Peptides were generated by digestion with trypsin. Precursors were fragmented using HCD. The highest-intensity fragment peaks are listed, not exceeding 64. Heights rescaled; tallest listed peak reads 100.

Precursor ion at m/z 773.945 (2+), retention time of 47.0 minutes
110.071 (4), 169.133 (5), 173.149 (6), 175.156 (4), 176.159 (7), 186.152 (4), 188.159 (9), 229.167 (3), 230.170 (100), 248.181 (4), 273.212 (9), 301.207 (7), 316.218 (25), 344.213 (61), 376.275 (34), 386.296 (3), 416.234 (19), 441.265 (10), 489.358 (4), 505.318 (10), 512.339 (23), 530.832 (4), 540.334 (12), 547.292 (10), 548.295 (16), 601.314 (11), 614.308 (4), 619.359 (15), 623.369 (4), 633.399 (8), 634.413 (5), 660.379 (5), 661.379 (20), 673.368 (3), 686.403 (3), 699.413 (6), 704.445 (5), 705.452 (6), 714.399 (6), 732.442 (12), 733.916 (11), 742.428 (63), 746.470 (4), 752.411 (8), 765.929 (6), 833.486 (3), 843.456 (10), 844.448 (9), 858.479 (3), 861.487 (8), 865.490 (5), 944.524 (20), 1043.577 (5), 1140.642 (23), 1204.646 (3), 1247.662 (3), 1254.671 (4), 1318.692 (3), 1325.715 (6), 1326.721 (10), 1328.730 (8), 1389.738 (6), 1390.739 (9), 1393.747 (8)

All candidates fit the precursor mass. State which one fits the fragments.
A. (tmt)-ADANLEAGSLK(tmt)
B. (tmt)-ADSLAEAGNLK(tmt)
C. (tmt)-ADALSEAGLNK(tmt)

Best fit: A

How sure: high
Ion assignments:
230.170,tag ion
273.212,a1
301.207,b1
344.213,y5-NH3 2+
376.275,y1
416.234,b2
489.358,y2
601.314,b4
686.403,a5
704.445,y5
714.399,b5
833.486,y6